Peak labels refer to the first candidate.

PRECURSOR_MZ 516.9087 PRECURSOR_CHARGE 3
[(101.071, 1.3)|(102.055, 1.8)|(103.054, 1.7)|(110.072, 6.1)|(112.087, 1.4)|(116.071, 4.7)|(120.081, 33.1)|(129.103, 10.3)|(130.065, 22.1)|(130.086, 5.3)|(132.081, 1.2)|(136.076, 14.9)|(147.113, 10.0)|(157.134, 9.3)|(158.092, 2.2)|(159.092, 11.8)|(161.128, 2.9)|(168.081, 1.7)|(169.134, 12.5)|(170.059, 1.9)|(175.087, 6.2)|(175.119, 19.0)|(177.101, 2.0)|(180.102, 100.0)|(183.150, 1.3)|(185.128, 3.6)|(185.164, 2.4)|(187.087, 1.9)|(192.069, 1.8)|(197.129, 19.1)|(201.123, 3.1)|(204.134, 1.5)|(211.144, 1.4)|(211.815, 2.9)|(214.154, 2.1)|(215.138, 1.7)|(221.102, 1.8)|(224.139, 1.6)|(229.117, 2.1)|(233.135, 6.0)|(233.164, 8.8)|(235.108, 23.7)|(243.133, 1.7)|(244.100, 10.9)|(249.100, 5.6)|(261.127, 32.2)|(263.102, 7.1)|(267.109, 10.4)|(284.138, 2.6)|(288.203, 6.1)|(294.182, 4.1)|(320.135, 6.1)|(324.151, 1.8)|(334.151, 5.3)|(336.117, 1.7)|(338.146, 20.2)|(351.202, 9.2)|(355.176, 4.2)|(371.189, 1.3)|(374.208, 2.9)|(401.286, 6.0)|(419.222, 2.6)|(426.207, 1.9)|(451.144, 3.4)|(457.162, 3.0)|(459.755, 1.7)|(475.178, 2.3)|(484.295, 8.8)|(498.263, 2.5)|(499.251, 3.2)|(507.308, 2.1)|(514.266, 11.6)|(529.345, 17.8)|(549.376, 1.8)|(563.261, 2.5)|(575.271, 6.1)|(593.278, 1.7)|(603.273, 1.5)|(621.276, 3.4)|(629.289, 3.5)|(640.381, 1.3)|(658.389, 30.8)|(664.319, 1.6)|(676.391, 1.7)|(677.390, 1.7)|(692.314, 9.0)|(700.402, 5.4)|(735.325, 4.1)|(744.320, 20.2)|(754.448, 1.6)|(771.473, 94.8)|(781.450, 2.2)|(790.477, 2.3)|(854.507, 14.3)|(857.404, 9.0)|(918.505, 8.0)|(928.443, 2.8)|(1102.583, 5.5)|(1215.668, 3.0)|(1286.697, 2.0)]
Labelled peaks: 147.113 (y1) | 294.182 (y2) | 351.202 (y3) | 514.266 (y4) | 629.289 (y5) | 744.320 (y6) | 857.404 (y7) | 928.443 (y8) | 267.109 (b2) | 338.146 (b3) | 621.276 (b5) | 692.314 (b6) | 129.103 (y1-H2O) | 130.086 (y1-NH3) | 249.100 (b2-H2O) | 320.135 (b3-H2O) | 603.273 (b5-H2O) | 102.055 (a1) | 664.319 (a6) | 336.117 (int DYG) | 355.176 (int APW) | 451.144 (int DDYG) | 110.072 (immonium H) | 120.081 (immonium F) | 136.076 (immonium Y) | 159.092 (immonium W)
Possible identities:
1. EHAPWALDDYGFK	confident
Formula: C73H97N17O21
Matched intensity: 27%
Bond coverage: 10 of 12
Taxon: Bacillus subtilis
Order taken from the database: E1-H2, P4-W5

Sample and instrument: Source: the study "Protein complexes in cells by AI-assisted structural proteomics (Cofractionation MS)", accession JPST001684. Species: Bacillus subtilis subsp. subtilis str. 168. Sample conditions: strain: 168. Cleaved with trypsin. Spectra were acquired on Q Exactive.